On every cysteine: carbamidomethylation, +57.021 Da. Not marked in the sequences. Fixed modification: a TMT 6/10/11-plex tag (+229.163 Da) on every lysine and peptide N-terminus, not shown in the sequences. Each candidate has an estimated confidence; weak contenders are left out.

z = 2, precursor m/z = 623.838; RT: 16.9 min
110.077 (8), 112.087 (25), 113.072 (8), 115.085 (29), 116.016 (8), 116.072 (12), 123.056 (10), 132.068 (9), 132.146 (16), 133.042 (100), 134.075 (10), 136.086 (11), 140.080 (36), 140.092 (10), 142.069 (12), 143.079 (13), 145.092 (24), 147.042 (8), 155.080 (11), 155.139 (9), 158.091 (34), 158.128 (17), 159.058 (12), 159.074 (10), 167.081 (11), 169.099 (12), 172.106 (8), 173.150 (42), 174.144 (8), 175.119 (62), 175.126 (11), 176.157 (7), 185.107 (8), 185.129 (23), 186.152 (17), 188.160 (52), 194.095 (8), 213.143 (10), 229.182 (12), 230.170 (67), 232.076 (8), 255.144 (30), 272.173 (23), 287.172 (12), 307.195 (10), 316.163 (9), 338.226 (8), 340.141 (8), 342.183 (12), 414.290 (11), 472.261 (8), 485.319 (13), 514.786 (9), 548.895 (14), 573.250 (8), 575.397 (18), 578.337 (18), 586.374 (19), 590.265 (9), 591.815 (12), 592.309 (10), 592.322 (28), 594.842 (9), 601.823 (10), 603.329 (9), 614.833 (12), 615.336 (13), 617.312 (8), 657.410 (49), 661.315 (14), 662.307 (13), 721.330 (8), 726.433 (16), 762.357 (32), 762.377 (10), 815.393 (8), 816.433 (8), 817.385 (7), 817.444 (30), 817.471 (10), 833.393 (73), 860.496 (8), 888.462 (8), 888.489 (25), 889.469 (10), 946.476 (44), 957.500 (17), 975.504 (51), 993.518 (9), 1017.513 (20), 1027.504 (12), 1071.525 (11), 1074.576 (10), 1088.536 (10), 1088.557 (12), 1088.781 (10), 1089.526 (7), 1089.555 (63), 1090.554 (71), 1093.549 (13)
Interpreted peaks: [(175.119, "y1"), (272.173, "y2"), (590.265, "y5"), (661.315, "y6"), (762.357, "y7"), (833.393, "y8"), (946.476, "y9"), (414.290, "b2"), (485.319, "b3"), (586.374, "b4"), (657.410, "b5"), (817.444, "b6"), (888.489, "b7"), (975.504, "b8"), (158.091, "y1-17"), (255.144, "y2-17"), (342.183, "y3-17"), (573.250, "y5-17"), (815.393, "y8-18"), (957.500, "b8-18"), (614.833, "prec-18^2+"), (615.336, "prec-17^2+"), (112.087, "Imm-R-17"), (133.042, "Imm-C(cam)"), (230.170, "cleaved tag")]
Candidates: {"ALATACASPR": "99%"}
PTMs: only the fixed ones; Calculated monoisotopic mass: 1245.6702 Da; Intensity explained: 42%; Backbone bonds with an ion: 9 of 9; Source protein: Pheophorbide a oxygenase (HaLaN_31511, A0A6A0AHZ0); Neutral mass: 1245.661 Da

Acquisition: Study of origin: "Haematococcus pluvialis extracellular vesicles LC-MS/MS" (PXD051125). The study profiles the proteins of extracellular vesicles isolated from the culture medium of the microalga Haematococcus pluvialis at three growth stages (green vegetative motile, green nonmotile, red nonmotile cyst), grown under high light and sodium acetate stress. Two biological replicates per stage were TMT-labelled, pooled, and fractionated by HPLC before LC-MS/MS. The sample: organism: Haematococcus pluvialis; material: extracellular vesicles from culture medium; treatment: high light (350 µmol/m2/s) and sodium acetate (45 mM) stress; extract: exosome protein extraction kit, tryptic peptides; method: TMT labelling, HPLC fractionation, LC-MS/MS. Proteolysis: trypsin.